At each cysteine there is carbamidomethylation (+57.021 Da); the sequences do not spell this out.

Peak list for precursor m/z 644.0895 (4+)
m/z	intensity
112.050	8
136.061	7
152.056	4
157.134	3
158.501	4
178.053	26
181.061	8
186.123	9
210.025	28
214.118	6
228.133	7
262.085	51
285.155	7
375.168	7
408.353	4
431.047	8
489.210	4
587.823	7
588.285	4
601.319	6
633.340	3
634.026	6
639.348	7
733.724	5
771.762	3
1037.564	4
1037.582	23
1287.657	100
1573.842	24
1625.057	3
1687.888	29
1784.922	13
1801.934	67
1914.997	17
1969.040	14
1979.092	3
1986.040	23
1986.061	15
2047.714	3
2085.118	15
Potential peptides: {"NM(+15.99)INVALNNGTLQHPVKGVHTGSR": "90%"}
Modified residues: oxidation on M2
Precursor mass error: -0.1 ppm
Bond coverage: 10 of 23
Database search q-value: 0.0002
Source protein: Small ribosomal subunit protein uS5 (rpsE, P0A7W3)
Location: 70-93
Protein's organism: Escherichia coli
Neutral mass: 2572.329 Da
Peak assignments:
186.123  KG internal
214.118  NV internal
228.133  IN internal
262.085  b2
285.155  NVA internal
375.168  b3
489.210  b4
587.823  y11 2+
588.285  b5
601.319  y17 3+
733.724  y21 3+
1037.582  y10
1573.842  y15
1687.888  y16
1784.922  y17-NH3
1801.934  y17
1914.997  y18
1969.040  y19-NH3
1986.061  y19
2085.118  y20

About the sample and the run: The sample was prepared from Escherichia coli. Conditions of this sample: strain: chi1488 (minicell-producing); material: minicells (cell poles); extract: anti-GFP pull-down of MS2-GFP-bound RNA, on-bead tryptic digest. Cleaved with trypsin. MS used: Q Exactive Plus. Multiply charged fragments may be listed at their singly charged m/z, since the data were charge-deconvoluted.